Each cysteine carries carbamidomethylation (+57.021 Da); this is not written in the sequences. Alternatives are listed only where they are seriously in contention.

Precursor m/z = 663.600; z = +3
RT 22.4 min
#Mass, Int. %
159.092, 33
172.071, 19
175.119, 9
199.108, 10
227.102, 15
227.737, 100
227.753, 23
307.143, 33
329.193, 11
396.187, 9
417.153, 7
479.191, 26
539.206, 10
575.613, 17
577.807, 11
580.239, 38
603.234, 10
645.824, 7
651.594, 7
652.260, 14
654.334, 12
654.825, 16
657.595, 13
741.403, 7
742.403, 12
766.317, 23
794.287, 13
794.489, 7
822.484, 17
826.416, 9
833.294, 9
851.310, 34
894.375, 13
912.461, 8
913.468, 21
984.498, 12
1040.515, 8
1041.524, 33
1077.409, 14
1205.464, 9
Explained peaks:
mz,ion
159.092,immonium W
199.108,a2
227.102,b2
307.143,y2
479.191,y4
539.206,b10-18^2+
580.239,y5
603.234,b11-18^2+
657.595,precursor-18^3+
766.317,y6
794.287,b7-18
851.310,b8-18
894.375,y7
1077.409,b10-18
1205.464,b11-18
Suggested sequence: EPNSHCSGPEQWTGDCK
Estimated probability: 0.90
Modifications: only the fixed ones; Theoretical neutral mass: 1987.7789 Da; Neutral mass: 1987.778 Da; Order taken from the database: E1-P2, N3-E10, G14-D15, C16-K17
Probably co-isolated: GNLGAGNGNLQGPR/2 at m/z 662.84, with b2 172.071, y1 175.119, y3 329.193, y7 741.403, y9 912.461, y11 1040.515

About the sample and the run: Peptides were produced with trypsin as the protease. For these spectra the fragmentation method was HCD.